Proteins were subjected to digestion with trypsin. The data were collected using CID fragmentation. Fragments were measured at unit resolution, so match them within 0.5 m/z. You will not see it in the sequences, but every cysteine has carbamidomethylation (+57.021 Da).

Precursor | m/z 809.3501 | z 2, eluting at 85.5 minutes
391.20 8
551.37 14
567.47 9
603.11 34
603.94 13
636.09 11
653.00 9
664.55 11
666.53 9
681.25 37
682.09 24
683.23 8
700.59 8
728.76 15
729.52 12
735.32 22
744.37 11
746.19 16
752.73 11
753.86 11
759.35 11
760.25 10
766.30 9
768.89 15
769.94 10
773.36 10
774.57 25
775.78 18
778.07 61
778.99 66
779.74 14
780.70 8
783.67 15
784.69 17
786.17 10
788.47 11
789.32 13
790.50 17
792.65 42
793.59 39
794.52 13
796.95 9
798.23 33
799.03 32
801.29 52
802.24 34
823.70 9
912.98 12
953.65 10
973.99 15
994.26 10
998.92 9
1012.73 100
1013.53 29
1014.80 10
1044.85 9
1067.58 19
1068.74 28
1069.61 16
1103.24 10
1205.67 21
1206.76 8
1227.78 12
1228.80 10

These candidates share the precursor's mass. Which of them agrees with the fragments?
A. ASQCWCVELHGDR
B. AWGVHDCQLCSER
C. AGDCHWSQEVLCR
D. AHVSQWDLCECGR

Candidate B. The matched b and y ions number 5 for A, 10 for B, 1 for C and 3 for D.

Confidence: secure
Fragment ions: y3 391.20, y4 or b5 551.37, y9^2+ 603.11, y5 664.55, b6 666.53, y11^2+ 681.25, y6 792.65, precursor-NH3^2+ 801.29, y8 or b9 1067.58, b10 1227.78, b10 isotope 1228.80